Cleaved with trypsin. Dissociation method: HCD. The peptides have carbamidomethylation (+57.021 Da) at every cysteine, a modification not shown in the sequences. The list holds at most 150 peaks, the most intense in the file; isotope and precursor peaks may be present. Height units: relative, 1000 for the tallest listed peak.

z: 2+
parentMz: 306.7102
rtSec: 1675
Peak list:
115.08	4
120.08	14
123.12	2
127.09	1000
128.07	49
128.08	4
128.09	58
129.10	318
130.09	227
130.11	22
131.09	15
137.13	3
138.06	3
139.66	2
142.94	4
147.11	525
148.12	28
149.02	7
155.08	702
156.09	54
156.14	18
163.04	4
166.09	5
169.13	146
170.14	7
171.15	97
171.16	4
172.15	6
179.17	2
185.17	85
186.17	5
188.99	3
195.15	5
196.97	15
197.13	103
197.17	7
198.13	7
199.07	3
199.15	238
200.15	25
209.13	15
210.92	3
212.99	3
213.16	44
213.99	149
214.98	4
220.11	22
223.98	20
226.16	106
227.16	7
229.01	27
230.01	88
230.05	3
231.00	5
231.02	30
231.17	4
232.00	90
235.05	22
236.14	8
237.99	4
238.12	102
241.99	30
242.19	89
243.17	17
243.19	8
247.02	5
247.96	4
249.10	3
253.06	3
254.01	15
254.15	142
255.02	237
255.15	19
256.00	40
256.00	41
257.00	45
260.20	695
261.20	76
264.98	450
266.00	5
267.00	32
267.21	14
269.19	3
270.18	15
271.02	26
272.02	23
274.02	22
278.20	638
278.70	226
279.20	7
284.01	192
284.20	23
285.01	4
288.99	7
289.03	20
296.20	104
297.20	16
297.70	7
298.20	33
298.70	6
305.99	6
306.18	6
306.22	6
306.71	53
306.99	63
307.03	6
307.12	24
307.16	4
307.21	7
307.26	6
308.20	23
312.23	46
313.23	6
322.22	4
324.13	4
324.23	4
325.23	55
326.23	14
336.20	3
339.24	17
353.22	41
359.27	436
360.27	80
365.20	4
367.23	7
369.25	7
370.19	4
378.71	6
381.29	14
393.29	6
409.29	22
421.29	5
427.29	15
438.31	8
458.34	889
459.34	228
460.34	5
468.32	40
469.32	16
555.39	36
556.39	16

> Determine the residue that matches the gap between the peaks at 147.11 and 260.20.
Observed 113.09, residue mass 113.08, matched to leucine or isoleucine (L/I).

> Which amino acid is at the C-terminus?
Lysine, symbol K.

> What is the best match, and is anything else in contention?
GPVVLK (confident)

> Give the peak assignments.
a2 at 127.09, a2+i at 128.09, y1-H2O at 129.10, y1-NH3 at 130.09, y1-H2O+i at 130.11, y1-NH3+i at 131.09, y1 at 147.11, y1+i at 148.12, b2 at 155.08, b2+i at 156.09, internal PV-CO at 169.13, internal PV-CO+i at 170.14, internal VV-CO at 171.15, internal VV-CO+i at 172.15, internal VL-CO at 185.17, internal VL-CO+i at 186.17, internal PV at 197.13, internal PV+i at 198.13, internal VV at 199.15, internal VV+i at 200.15, internal VL at 213.16, a3 at 226.16, a3+i at 227.16, b3-H2O at 236.14, y2-H2O at 242.19, y2-NH3 at 243.17, y2-H2O+i at 243.19, b3 at 254.15, b3+i at 255.15, y2 at 260.20, y2+i at 261.20, y5²⁺ at 278.20, y5²⁺+i at 278.70, y5²⁺+2i at 279.20, internal PVV at 296.20, internal PVV+i at 297.20, p-NH3²⁺ at 298.20, p-NH3²⁺+i at 298.70, p²⁺ at 306.71, internal VVL at 312.23, internal VVL+i at 313.23, a4 at 325.23, a4+i at 326.23, b4 at 353.22, y3 at 359.27, y3+i at 360.27, internal PVVL at 409.29, y4 at 458.34, y4+i at 459.34, y5 at 555.39, y5+i at 556.39

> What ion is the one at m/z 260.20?
Ion y2 is the peak at m/z 260.20: the last 2 residues (LK), charge 1+.

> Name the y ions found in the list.
y1, y2, y3, y4 and y5.

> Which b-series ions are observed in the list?
b2, b3 and b4.